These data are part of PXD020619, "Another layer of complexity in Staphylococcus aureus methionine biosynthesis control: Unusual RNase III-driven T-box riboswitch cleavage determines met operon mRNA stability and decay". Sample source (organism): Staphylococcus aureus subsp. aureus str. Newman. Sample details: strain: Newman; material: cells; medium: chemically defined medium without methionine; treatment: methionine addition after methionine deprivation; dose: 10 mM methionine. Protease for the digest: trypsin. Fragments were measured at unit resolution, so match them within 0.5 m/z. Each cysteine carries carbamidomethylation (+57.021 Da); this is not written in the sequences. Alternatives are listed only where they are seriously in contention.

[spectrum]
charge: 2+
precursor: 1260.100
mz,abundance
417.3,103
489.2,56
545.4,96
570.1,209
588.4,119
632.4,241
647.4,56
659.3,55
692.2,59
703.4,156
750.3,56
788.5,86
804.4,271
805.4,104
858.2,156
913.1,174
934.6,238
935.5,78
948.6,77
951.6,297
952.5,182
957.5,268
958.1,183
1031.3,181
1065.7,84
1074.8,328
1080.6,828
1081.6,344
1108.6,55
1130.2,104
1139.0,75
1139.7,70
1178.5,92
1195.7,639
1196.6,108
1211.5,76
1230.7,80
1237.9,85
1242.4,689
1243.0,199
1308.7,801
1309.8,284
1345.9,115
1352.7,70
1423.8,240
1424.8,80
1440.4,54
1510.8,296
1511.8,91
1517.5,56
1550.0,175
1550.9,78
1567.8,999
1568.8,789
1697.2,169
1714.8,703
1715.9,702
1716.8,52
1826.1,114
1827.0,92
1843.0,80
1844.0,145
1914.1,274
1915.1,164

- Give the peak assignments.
  417.3 y3; 545.4 y4; 588.4 b5-H2O; 632.4 y5; 659.3 b6-H2O; 703.4 y6; 788.5 b7-NH3; 804.4 y7; 858.2 y15^2; 913.1 y16-H2O^2; 934.6 b8-H2O or y8-NH3; 948.6 y17-H2O^2; 951.6 y8; 957.5 y17^2; 1031.3 y18^2; 1065.7 y19-H2O^2; 1074.8 y19^2; 1080.6 y9; 1081.6 y9 M+1; 1108.6 b20^2; 1130.2 y20-H2O^2; 1139.0 y20^2; 1195.7 y10; 1196.6 y10 M+1; 1211.5 b11; 1308.7 y11; 1309.8 y11 M+1; 1423.8 y12; 1424.8 y12 M+1; 1510.8 y13; 1511.8 y13 M+1; 1567.8 y14; 1714.8 y15; 1826.1 y16-NH3; 1827.0 y16-NH3 M+1; 1843.0 y16; 1914.1 y17; 1915.1 y17 M+1

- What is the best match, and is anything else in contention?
  - ELESFAQFGSDLDEFTASKLER - 0.99

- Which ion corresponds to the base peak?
  Peak m/z 1567.8 -> y14: the last 14 residues (GSDLDEFTASKLER), charge 1+.

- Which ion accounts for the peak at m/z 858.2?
  Ion y15^2 is the peak at m/z 858.2: the last 15 residues (FGSDLDEFTASKLER), charge 2+.

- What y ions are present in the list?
  y3, y4, y5, y6, y7, y8, y9, y10, y11, y12, y13, y14, y15, y16, y17, y18, y19 and y20.